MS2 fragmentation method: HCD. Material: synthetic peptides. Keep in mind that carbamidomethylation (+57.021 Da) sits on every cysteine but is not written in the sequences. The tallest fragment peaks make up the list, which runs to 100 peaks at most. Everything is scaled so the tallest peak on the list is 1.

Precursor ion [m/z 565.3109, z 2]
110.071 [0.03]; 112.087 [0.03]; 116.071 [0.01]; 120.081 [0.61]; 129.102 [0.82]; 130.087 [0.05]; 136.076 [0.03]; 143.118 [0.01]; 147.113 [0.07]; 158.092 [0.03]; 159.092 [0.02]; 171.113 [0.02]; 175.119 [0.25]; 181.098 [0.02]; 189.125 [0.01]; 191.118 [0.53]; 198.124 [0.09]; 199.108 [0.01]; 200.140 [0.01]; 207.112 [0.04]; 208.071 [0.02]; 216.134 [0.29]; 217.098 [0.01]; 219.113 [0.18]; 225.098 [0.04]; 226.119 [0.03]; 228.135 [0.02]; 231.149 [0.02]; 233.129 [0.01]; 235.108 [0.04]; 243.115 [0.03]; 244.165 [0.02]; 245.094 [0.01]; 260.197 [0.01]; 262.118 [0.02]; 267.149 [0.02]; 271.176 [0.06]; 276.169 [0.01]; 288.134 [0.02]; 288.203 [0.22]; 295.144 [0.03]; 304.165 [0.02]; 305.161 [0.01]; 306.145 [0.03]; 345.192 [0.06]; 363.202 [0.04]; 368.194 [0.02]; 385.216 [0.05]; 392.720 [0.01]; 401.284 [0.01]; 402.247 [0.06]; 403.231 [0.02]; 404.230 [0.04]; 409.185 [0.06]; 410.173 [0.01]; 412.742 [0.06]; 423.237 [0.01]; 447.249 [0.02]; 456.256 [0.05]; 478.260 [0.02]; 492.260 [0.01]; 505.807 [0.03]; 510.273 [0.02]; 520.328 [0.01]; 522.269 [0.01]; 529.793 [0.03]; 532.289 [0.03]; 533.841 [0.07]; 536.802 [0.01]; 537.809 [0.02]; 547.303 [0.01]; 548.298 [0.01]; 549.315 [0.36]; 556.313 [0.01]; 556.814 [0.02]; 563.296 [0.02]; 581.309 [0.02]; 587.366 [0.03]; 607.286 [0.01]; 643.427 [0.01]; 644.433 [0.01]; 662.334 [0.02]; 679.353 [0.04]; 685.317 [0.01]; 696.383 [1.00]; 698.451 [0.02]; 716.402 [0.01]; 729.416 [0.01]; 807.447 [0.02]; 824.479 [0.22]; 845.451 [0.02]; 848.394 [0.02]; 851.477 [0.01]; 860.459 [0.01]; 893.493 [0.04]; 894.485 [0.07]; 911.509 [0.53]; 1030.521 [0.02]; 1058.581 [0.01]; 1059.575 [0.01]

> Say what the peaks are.
175.12 -> y1; 288.20 -> y2; 402.25 -> y3; 549.32 -> y4; 696.38 -> y5; 824.48 -> y6; 412.74 -> y6++; 911.51 -> y7; 456.26 -> y7++; 1058.58 -> y8; 529.79 -> y8++; 219.11 -> b2; 306.15 -> b3; 581.31 -> b5; 478.26 -> b8++; 158.09 -> y1-NH3; 271.18 -> y2-NH3; 385.22 -> y3-NH3; 532.29 -> y4-NH3; 679.35 -> y5-NH3; 807.45 -> y6-NH3; 404.23 -> y6-NH3++; 893.49 -> y7-H2O; 894.49 -> y7-NH3; 447.25 -> y7-H2O++; 288.13 -> b3-H2O; 563.30 -> b5-H2O; 191.12 -> a2; 198.12 -> internal SK-H2O; 200.14 -> internal NL-CO; 207.11 -> internal FS-CO; 216.13 -> internal SK; 217.10 -> internal FS-H2O; 228.14 -> internal NL; 235.11 -> internal FS; 262.12 -> internal FN; 267.15 -> internal FF-CO; 276.17 -> internal KF; 295.14 -> internal FF; 345.19 -> internal FSK-H2O; 363.20 -> internal FSK; 409.19 -> internal FFN; 423.24 -> internal KFF; 510.27 -> internal FSKF; 522.27 -> internal FFNL; 112.09 -> Imm-R-NH3; 120.08 -> Imm-F; 1059.58 -> y8 isotope

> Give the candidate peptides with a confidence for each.
AFSKFFNLR
Certainty: firm

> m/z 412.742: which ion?
What appears at m/z 412.742 is y6++, namely the last 6 residues (KFFNLR), charge 2+.

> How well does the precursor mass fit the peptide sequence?
Error -0.7 ppm vs. calculated m/z 565.3113.

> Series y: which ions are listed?
y1, y2, y3, y4, y5, y6, y7 and y8.

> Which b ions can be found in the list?
b2, b3, b5 and b8.